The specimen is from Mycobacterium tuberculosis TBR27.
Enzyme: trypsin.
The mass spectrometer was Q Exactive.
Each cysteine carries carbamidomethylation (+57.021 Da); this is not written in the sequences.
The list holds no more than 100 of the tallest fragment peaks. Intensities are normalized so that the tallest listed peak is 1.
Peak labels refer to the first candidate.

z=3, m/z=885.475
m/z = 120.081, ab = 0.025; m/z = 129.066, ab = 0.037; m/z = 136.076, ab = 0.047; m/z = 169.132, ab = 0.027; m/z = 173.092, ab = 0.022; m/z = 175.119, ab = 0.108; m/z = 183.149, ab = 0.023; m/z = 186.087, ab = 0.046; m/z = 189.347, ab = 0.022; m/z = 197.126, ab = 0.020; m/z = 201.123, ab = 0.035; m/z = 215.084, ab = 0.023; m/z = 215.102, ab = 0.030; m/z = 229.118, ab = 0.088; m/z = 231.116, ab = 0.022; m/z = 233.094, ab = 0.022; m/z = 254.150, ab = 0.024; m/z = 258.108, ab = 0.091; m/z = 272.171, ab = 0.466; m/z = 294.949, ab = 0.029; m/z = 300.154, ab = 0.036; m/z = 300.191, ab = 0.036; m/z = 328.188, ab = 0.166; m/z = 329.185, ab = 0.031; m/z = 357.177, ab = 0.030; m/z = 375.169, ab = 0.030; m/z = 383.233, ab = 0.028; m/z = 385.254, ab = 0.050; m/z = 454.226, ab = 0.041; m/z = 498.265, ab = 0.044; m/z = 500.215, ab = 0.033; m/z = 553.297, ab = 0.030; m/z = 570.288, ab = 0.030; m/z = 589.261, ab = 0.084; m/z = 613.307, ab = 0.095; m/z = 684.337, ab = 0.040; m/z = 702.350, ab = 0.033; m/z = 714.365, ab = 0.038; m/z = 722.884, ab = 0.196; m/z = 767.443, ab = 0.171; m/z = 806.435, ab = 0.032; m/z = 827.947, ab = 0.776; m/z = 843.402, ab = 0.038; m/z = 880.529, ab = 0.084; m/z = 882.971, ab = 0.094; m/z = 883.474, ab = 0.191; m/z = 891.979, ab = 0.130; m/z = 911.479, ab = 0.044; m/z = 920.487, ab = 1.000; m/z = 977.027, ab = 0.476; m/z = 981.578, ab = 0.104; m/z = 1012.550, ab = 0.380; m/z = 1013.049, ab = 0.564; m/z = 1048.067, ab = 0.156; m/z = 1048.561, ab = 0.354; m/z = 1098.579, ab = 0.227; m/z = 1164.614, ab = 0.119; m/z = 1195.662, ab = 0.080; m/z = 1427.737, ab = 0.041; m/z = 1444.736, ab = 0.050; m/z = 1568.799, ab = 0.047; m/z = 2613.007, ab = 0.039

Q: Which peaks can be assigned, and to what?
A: y1 +R = 175.12 | y2 +P = 272.17 | y4 +PE = 498.27 | y13 = 1444.74 | y13^2 = 722.88 | y15^2 +PL = 827.95 | y16^2 +Q = 891.98 | y17^2 +G = 920.49 | y18^2 +L = 977.03 | y19^2 +A = 1012.55 | y20^2 +A = 1048.07 | y21^2 +T = 1098.58 | b2 +LD = 229.12 | b3 +V = 328.19 | b7 = 702.35 | y13-NH3 = 1427.74 | y13-NH3^2 = 714.37 | y16-H2O^2 = 882.97 | y16-NH3^2 = 883.47 | y17-H2O^2 = 911.48 | b6-H2O = 613.31 | b7-H2O = 684.34 | a2 = 201.12 | a3 = 300.19 | internal-TA = 173.09 | internal-GQ = 186.09 | internal-MT-H2O = 215.08 | internal-DV = 215.10 | internal-VM = 231.12 | internal-MT = 233.09 | internal-MTAA = 375.17 | imm F = 120.08 | b3+i = 329.19 | y19^2+i = 1013.05 | y20^2+i = 1048.56

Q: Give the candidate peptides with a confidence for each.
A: {"LDVMTAALGQPLPSTVATFSRPEPR": "90%"}

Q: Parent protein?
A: Anthranilate synthase component 1 (trpE, P9WFX3), residues 202 to 226.

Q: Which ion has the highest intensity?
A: Ion y17^2 is the peak at m/z 920.487: the last 17 residues (GQPLPSTVATFSRPEPR), charge 2+.